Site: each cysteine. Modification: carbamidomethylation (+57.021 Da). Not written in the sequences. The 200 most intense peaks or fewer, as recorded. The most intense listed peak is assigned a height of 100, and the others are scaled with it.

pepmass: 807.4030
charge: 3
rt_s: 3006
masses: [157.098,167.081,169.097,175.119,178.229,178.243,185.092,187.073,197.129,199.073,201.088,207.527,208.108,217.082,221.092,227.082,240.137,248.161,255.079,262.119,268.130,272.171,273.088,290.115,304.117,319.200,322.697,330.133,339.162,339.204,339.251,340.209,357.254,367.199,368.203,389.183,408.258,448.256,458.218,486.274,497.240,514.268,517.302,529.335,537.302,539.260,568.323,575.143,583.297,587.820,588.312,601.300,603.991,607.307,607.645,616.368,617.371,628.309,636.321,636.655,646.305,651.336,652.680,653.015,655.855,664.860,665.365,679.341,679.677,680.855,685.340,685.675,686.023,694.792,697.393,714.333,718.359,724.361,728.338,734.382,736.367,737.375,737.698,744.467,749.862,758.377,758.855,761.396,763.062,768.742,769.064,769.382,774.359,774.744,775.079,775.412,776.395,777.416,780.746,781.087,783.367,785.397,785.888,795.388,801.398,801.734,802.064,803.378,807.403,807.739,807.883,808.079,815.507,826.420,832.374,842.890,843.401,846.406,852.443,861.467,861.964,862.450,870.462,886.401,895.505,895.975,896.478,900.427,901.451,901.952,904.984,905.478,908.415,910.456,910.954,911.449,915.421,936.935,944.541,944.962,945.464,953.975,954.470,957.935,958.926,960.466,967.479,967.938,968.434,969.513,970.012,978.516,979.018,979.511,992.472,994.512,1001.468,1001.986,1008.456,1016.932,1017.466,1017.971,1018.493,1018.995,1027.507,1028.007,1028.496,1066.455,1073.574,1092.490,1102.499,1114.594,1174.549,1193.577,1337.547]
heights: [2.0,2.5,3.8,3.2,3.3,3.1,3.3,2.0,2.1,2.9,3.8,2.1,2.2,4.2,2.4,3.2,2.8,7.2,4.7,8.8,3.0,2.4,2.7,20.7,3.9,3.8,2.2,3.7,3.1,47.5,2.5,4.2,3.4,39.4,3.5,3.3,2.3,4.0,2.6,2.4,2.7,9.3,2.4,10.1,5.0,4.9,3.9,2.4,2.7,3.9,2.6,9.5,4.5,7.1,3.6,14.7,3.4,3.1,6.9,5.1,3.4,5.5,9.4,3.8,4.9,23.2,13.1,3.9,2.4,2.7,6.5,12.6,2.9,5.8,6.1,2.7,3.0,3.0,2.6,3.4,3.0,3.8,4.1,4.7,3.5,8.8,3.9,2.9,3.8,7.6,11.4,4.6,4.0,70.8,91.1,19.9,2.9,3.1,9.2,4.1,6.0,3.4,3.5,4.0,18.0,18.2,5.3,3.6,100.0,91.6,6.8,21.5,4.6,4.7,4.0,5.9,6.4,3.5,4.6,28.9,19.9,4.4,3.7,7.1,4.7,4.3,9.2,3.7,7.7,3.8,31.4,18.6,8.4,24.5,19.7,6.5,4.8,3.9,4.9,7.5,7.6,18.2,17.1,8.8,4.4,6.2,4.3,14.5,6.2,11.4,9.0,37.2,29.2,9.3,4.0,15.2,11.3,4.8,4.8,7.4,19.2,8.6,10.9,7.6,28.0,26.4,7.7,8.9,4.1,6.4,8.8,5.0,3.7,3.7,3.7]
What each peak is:
mz,ion
248.161,y2
319.200,y3
529.335,y5
616.368,y6
744.467,y7
815.507,y8
408.258,y8^2
944.541,y9
1073.574,y10
537.302,y10^2
587.820,y11^2
664.860,y13^2
826.420,y15^2
910.456,y17^2
953.975,y18^2
1027.507,y19^2
718.359,y20^3
737.375,y21^3
268.130,b3
367.199,b4
514.268,b5
601.300,b6
769.382,b8
1092.490,b10
655.855,y13-H2O^2
777.416,y15-H3PO4^2
861.467,y17-H3PO4^2
901.451,y17-H2O^2
904.984,y18-H3PO4^2
944.962,y18-H2O^2
978.516,y19-H3PO4^2
1018.493,y19-H2O^2
497.240,b5-NH3
583.297,b6-H2O
994.512,b10-H3PO4
240.137,a3
339.204,a4
486.274,a5
774.744,prec-H3PO4^3
801.398,prec-H2O^3
807.403,prec^3
157.098,int(VG)
167.081,int(SP-H2O)
169.097,int(PA)
185.092,int(SP)
201.088,int(EA)
330.133,int(EEA)
340.209,a4 iso1
368.203,b4 iso1
617.371,y6 iso1
665.365,y13^2 iso1
775.079,prec-H3PO4^3 iso1
775.412,prec-H3PO4^3 iso2
801.734,prec-H2O^3 iso1
802.064,prec-H2O^3 iso2
807.739,prec^3 iso1
808.079,prec^3 iso2
861.964,y17-H3PO4^2 iso1
901.952,y17-H2O^2 iso1
905.478,y18-H3PO4^2 iso1
910.954,y17^2 iso1
911.449,y17^2 iso2
945.464,y18-H2O^2 iso1
954.470,y18^2 iso1
979.018,y19-H3PO4^2 iso1
979.511,y19-H3PO4^2 iso2
1018.995,y19-H2O^2 iso1
1028.007,y19^2 iso1
Top hit: (pyro)-QVGVFSPARS(ph)PGTEEAKSPLATK, probability 99%
Mods: cyclisation to pyroglutamate on the N-terminus and phosphorylation on S10 | Molecular formula: C103H167N28O37P | Calculated mass: 2419.1785 Da | Mass error: +3.6 ppm | Share of listed intensity explained: 66% | Protein's organism: Mus musculus | Precursor neutral mass: 2419.187 Da | Order taken from the database: Q1-V2, P7-A8, R9-S10, P11-G12, P19-L20, T22-K23

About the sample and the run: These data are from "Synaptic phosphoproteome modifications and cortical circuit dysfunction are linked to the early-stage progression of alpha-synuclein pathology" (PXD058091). The sample derives from Mus musculus. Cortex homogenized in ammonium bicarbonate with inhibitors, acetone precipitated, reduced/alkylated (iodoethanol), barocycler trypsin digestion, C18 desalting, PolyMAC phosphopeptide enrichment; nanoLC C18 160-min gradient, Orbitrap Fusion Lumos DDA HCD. The sample was digested using trypsin. The fragmentation method was HCD, and the measurements were made on Orbitrap Fusion Lumos.